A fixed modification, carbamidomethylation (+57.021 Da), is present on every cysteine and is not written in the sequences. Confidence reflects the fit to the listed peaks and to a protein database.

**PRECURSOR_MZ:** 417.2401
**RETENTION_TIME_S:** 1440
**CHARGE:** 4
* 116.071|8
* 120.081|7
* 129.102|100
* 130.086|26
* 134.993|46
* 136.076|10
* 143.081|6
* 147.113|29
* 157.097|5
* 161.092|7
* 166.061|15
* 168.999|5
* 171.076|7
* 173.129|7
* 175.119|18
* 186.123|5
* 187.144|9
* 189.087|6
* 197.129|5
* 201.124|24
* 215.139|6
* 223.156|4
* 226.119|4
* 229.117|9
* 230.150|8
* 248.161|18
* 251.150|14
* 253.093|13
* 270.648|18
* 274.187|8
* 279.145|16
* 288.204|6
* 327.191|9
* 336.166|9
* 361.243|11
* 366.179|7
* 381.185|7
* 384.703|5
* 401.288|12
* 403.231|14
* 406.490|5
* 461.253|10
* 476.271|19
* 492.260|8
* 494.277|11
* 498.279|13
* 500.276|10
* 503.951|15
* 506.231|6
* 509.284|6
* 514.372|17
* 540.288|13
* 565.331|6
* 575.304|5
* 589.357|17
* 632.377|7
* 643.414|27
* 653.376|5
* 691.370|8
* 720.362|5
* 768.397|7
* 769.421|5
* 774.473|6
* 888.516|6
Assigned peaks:
* 116.071 = y2-NH3 2+
* 129.102 = a1
* 130.086 = y1-NH3
* 147.113 = y1
* 157.097 = b1
* 230.150 = y2-H2O
* 248.161 = y2
* 361.243 = y3
* 366.179 = DHL internal
* 381.185 = KDH internal
* 461.253 = y12 3+
* 476.271 = y4
* 500.276 = y9-NH3 2+
* 503.951 = y13 3+
* 565.331 = y10 2+
* 589.357 = y5
* 691.370 = y12 2+
* 774.473 = y7
* 888.516 = y8
Best match: (+43.01)-IKDHLQNGKLDLTK (confidence 75%); or IK(+43.01)DHLQNGKLDLTK (confidence 10%)
These differ only in where the modification sits.
Protein's organism: Mus musculus

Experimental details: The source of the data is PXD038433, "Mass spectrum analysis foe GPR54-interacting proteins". This sample is of Mus musculus origin. Cleaved with trypsin. MS instrument: Q Exactive | fragmentation: HCD.